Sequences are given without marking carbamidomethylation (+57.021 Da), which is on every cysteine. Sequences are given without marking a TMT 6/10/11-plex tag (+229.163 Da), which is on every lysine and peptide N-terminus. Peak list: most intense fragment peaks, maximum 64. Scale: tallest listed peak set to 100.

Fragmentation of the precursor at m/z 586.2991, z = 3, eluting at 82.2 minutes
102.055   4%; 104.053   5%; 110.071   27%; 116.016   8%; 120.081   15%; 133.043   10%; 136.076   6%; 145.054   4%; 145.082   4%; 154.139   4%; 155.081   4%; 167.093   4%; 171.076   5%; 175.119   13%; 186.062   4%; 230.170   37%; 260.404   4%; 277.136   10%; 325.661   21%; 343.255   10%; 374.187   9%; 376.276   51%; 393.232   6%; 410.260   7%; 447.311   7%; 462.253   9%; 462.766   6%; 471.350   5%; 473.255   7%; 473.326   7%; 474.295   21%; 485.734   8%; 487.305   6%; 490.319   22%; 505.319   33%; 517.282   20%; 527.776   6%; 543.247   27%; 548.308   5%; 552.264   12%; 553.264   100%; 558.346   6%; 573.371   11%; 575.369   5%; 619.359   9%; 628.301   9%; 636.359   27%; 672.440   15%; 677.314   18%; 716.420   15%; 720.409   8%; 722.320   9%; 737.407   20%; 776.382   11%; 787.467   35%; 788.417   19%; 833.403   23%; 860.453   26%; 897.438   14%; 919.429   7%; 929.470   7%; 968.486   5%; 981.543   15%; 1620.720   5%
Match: YCPPLCTMEK
Reliability: 0.99
Mods: only the fixed ones | Elemental formula: C71[13C]8H127N15[15N]2O21S3 | Monoisotopic mass: 1755.8764 Da | Mass error: -0.5 ppm | Backbone bonds with an ion: 7 of 9 | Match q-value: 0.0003 | Protein match: Acyl-CoA dehydrogenase family member 8 (ACAD8, A0ABI7XAX1) | Species: Felis catus | Measured neutral mass: 1755.875 Da
Peak annotations:
* 102.055 = imm(E)
* 104.053 = imm(M)
* 133.043 = imm(C(cam))
* 136.076 = imm(Y)
* 230.170 = cleaved tag
* 376.276 = y1
* 393.232 = b1
* 487.305 = y2-18
* 505.319 = y2
* 553.264 = b2
* 636.359 = y3
* 737.407 = y4
* 860.453 = b5
* 897.438 = y5

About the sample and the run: The origin of the sample is Felis catus. Conditions of this sample: material: kidney medulla. The enzyme used for digestion was trypsin. For these measurements the instrument was Orbitrap Fusion Lumos.